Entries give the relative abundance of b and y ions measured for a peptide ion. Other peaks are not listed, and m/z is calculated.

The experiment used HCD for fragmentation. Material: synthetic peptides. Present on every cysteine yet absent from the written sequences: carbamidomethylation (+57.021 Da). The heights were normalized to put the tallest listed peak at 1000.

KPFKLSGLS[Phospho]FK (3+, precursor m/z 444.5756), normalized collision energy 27
147.113; 571 "y1+" | 226.155; 125 "b2+" | 294.181; 411 "y2+" | 307.705; 161 "b5++" | 316.146; 107 "y5++" |
351.221; 54 "b6++" | 359.662; 71 "y6++" | 373.223; 375 "b3+" | 416.204; 286 "y7++" | 501.318; 286 "b4+" |
593.307; 143 "b10++" | 602.312; 1000 "y10++" | 614.402; 54 "b5+" | 631.285; 196 "y5+" | 718.317; 286 "y6+" |
831.401; 161 "y7+" | 959.496; 232 "y8+"

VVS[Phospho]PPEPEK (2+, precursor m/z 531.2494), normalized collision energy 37
147.113; 510 "y1+" | 199.144; 200 "b2+" | 276.155; 100 "y2+" | 300.155; 40 "y5++" | 348.682; 190 "y6++" |
366.142; 90 "b3+" | 373.208; 1000 "y3+" | 502.251; 80 "y4+" | 599.304; 640 "y5+" | 696.356; 780 "y6+" |
863.355; 50 "y7+"

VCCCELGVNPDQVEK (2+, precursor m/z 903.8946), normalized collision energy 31
147.113; 140 "y1+" | 260.106; 450 "b2+" | 276.155; 110 "y2+" | 375.224; 150 "y3+" | 420.137; 150 "b3+" |
503.282; 240 "y4+" | 618.309; 70 "y5+" | 715.362; 1000 "y6+" | 829.405; 610 "y7+" | 879.316; 100 "b7+" |
928.473; 120 "y8+" | 985.495; 880 "y9+" | 1227.622; 150 "y11+" | 1387.652; 110 "y12+" | 1547.683; 90 "y13+"

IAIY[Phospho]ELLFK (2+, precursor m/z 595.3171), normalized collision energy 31
147.113; 190 "y1+" | 185.128; 650 "b2+" | 294.181; 380 "y2+" | 298.213; 40 "b3+" | 407.265; 210 "y3+" |
503.256; 930 "y7++" | 520.349; 160 "y4+" | 538.775; 450 "y8++" | 541.242; 30 "b4+" | 649.392; 180 "y5+" |
670.285; 250 "b5+" | 783.369; 150 "b6+" | 892.422; 990 "y6+" | 896.453; 10 "b7+" | 1005.506; 1000 "y7+" |
1076.543; 790 "y8+"

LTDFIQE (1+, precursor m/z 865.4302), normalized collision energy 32
148.060; 20 "y1+" | 215.139; 230 "b2+" | 276.119; 270 "y2+" | 330.166; 1000 "b3+" | 389.203; 90 "y3+" |
477.234; 630 "b4+" | 590.318; 100 "b5+"

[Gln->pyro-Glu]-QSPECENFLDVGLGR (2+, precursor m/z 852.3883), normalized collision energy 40
175.119; 340 "y1+" | 199.071; 70 "b2+" | 232.140; 330 "y2+" | 296.124; 320 "b3+" | 345.224; 100 "y3+" |
402.246; 780 "y4+" | 425.167; 250 "b4+" | 501.314; 1000 "y5+" | 585.197; 90 "b5+" | 616.341; 460 "y6+" |
729.425; 310 "y7+" | 876.494; 260 "y8+" | 975.351; 80 "b8+" | 990.537; 340 "y9+" | 1119.579; 180 "y10+" |
1279.610; 170 "y11+" | 1408.653; 40 "y12+"

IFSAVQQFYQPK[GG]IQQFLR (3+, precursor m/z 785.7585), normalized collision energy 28
175.119; 130 "y1+" | 261.160; 430 "b2+" | 288.203; 80 "y2+" | 348.192; 140 "b3+" | 419.229; 60 "b4+" |
435.271; 120 "y3+" | 518.297; 90 "b5+" | 563.330; 110 "y4+" | 572.335; 1000 "y8++" | 636.365; 80 "y9++" |
646.356; 80 "b6+" | 691.389; 240 "y5+" | 774.414; 110 "b7+" | 791.430; 120 "y11++" | 804.473; 220 "y6+" |
855.460; 110 "y12++" | 919.489; 180 "y13++" | 969.023; 220 "y14++" | 1004.542; 60 "y15++" | 1046.611; 60 "y7+" |
1048.058; 650 "y16++" | 1084.546; 70 "b9+" | 1143.663; 930 "y8+" | 1271.722; 240 "y9+" | 1434.785; 170 "y10+" |
1581.854; 100 "y11+"